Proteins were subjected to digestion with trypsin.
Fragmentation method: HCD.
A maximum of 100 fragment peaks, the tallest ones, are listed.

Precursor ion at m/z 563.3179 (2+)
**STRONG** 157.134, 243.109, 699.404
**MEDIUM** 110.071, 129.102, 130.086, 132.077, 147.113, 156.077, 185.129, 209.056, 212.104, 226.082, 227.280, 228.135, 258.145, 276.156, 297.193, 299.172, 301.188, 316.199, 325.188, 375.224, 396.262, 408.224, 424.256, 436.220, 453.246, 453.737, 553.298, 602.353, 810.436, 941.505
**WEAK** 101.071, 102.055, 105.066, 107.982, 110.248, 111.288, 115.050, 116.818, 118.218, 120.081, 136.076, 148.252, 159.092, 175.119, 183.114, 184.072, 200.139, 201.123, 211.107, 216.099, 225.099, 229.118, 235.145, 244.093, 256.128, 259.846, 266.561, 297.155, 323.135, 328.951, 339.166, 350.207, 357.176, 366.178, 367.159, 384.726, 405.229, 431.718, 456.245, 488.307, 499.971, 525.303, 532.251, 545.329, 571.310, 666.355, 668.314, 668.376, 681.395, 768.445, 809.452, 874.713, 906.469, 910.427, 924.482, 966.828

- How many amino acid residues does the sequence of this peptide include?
  11 amino acid residues.

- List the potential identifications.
  ALNQPGGIVEK
Confidence in the match: 0.99

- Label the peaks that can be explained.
  * 147.113 = y1
* 276.156 = y2
* 375.224 = y3
* 488.307 = y4
* 545.329 = y5
* 602.353 = y6
* 699.404 = y7
* 350.207 = y7^2
* 941.505 = y9
* 185.129 = b2
* 299.172 = b3
* 129.102 = y1-18
* 130.086 = y1-17
* 258.145 = y2-18
* 681.395 = y7-18
* 809.452 = y8-18
* 810.436 = y8-17
* 405.229 = y8-18^2
* 924.482 = y9-17
* 157.134 = a2
* 115.050 = int. GG
* 200.139 = int. LN-28
* 201.123 = int. VE-28
* 211.107 = int. VE-18
* 212.104 = int. PGG
* 228.135 = int. LN
* 229.118 = int. VE
* 243.109 = int. NQ
* 325.188 = int. PGGI
* 424.256 = int. PGGIV
* 453.246 = int. LNQP
* 553.298 = int. PGGIVE
* 101.071 = imm Q
* 102.055 = imm E